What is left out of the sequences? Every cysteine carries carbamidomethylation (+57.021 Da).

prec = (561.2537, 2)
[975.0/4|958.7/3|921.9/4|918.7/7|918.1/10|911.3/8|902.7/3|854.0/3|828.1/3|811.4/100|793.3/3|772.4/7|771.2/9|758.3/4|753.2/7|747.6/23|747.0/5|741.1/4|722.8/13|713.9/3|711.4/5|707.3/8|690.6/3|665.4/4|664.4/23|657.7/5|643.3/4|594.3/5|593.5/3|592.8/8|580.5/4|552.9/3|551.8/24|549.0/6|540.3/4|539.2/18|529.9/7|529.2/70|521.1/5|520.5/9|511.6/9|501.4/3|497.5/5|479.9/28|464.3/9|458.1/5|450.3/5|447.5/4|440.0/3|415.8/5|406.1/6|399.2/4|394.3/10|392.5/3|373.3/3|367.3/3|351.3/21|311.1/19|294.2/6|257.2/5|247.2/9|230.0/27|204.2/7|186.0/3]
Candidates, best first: {"YM[Oxidation]M[Oxidation]AELFGK": "99%"}
Modified residues: oxidation on M2 and oxidation on M3 | Elemental formula: C50H76N10O15S2 | Bonds covered: 7 of 8 | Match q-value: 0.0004 | Residues the ladder does not order: G8-K9
Ion assignments: y(7) at 811.4, b(4) at 529.2, y(8)^2 at 479.9, y(6) at 664.4, y(3) at 351.3, b(2) at 311.1, y(4) at 464.3, b(6) at 771.2, y(2) at 204.2, b(3) at 458.1, y(6) M+1 at 665.4, y(5) at 593.5

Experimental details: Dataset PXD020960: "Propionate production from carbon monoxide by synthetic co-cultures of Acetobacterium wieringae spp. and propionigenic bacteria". Species listed for the study: Acetobacterium wieringae and Anaerotignum neopropionicum DSM 3847. Digestion enzyme: trypsin. Spectra were recorded on LTQ Orbitrap using CID fragmentation. MS2 resolution: low (0.5 m/z tolerance).